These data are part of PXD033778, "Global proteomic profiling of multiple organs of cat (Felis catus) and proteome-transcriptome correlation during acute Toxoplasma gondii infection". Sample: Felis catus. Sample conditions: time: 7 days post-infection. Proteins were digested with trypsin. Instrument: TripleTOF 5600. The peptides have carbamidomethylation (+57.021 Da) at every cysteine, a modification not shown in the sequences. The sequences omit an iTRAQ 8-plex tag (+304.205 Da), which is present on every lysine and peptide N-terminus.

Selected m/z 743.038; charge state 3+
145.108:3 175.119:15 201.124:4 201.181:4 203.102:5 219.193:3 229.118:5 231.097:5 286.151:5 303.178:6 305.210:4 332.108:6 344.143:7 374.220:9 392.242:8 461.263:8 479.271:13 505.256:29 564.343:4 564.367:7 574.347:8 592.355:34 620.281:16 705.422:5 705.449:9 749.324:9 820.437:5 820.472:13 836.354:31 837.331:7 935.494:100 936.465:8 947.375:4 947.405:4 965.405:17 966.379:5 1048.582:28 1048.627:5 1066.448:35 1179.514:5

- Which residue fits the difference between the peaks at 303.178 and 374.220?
  Here the gap is 71.042, a match for alanine (A) with its residue mass of 71.037.

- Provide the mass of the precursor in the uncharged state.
  The neutral mass is 2226.092 Da, from (m/z − 1.00728) × 3.

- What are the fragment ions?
  175.119 is y1+; 303.178 is y2+; 374.220 is y3+; 505.256 is y4+; 620.281 is y5+; 749.324 is y6+; 836.354 is y7+; 965.405 is y8+; 1066.448 is y9+; 1179.514 is y10+; 392.242 is b1+; 479.271 is b2+; 592.355 is b3+; 705.449 is b4+; 820.472 is b5+; 935.494 is b6+; 1048.582 is b7+; 286.151 is y2-NH3+; 947.375 is y8-H2O+; 461.263 is b2-H2O+; 574.347 is b3-H2O+; 564.367 is a3+; 201.124 is int SL; 203.102 is int TE-CO; 229.118 is int LD; 231.097 is int TE; 332.108 is int SED; 344.143 is int LDD; 305.210 is intact tag

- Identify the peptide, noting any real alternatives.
  SSLLDDLLTESEDMAQR [99%]

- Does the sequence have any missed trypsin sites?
  None present.

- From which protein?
  Dynamin-1-like protein (A0ABI7Y3G3), residues 758 to 774 (shared; other genes: 3).

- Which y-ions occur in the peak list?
  y1, y2, y3, y4, y5, y6, y7, y8, y9 and y10.

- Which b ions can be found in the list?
  b1, b2, b3, b4, b5, b6 and b7.